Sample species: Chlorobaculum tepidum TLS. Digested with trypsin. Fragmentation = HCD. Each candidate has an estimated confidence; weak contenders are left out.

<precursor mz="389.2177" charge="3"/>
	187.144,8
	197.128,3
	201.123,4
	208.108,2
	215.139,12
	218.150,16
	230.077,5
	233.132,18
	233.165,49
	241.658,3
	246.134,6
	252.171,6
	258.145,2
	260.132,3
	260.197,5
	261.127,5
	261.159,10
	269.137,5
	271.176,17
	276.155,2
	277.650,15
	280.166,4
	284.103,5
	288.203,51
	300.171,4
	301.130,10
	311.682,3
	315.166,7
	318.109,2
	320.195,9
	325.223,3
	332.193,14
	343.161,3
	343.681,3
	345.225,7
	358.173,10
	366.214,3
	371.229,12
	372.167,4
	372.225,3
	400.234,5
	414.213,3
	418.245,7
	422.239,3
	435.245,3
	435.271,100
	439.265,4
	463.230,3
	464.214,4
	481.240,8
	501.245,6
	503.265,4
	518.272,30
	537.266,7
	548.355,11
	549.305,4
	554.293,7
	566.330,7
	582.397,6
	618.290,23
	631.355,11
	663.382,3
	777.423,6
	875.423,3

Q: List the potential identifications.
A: M(+15.99)LKNDLFIR
Posterior probability: 99%
Next best: -

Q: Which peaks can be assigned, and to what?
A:
b2-64: 197.128
int(ND): 230.077
a2: 233.132
int(LF-28): 233.165
b2: 261.127
int(LF): 261.159
y2-17: 271.176
y2: 288.203
b3-64: 325.223
y5^2: 332.193
int(NDL): 343.161
int(KND): 358.173
y3-17: 418.245
y3: 435.271
b4-64: 439.265
b4: 503.265
y4: 548.355
b5-64: 554.293
b5: 618.290
y5: 663.382
y6: 777.423